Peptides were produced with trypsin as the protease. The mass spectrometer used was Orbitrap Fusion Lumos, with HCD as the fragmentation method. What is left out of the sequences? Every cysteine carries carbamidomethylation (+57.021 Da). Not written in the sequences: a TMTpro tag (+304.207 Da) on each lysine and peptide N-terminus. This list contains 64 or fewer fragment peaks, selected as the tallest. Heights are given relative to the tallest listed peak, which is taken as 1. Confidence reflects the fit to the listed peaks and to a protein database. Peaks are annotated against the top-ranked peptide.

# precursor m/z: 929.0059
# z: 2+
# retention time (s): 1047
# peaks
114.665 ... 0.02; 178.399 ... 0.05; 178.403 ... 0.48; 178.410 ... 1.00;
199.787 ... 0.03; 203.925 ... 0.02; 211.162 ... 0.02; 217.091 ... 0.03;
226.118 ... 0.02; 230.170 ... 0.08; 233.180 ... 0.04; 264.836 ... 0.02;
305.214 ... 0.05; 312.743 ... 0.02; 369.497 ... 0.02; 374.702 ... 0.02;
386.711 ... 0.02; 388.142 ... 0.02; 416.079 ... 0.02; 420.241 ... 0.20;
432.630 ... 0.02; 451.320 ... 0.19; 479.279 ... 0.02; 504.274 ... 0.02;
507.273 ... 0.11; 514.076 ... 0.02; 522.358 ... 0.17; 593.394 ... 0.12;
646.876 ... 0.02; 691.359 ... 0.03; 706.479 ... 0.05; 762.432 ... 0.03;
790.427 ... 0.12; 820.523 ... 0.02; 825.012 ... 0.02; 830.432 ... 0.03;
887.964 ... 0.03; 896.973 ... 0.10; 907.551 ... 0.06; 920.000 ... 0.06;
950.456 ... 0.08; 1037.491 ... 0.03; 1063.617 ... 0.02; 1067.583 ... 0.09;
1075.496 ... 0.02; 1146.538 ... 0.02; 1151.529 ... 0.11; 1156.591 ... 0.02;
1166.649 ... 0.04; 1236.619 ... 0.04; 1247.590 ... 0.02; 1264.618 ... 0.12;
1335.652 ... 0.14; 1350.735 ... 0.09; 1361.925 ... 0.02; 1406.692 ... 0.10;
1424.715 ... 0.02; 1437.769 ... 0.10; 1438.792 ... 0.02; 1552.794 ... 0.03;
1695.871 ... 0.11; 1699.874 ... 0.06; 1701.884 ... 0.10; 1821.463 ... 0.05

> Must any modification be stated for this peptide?
No modification to report.

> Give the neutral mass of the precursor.
1855.997 Da, i.e. (m/z − 1.00728) × 2.

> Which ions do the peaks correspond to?
451.320,y1 +K
522.358,y2 +A
593.394,y3 +A
706.479,y4 +L
820.523,y5 +N
907.551,y6 +S
1067.583,y7 +C
1166.649,y8 +V
1350.735,y10 +PS
1437.769,y11 +S
420.241,b1 +D
507.273,b2 +S
691.359,b4 +PS
790.427,b5 +V
950.456,b6 +C
1037.491,b7 +S
1151.529,b8 +N
1264.618,b9 +L
1335.652,b10 +A
1406.692,b11 +A
1247.590,b9-NH3
479.279,a2
762.432,a5
1236.619,a9
920.000,precursor-H2O++
305.214,cleaved tag

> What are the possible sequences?
#1 DSPSVCSNLAAK (99%)

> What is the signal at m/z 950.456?
mz=950.456; ion=b6; description=the first 6 residues (DSPSVC), charge 1+

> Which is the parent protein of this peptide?
Zinc finger CCCH domain-containing protein 7B (ZC3H7B, Q9UGR2), residues 571 to 582.

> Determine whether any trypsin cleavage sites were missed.
Zero.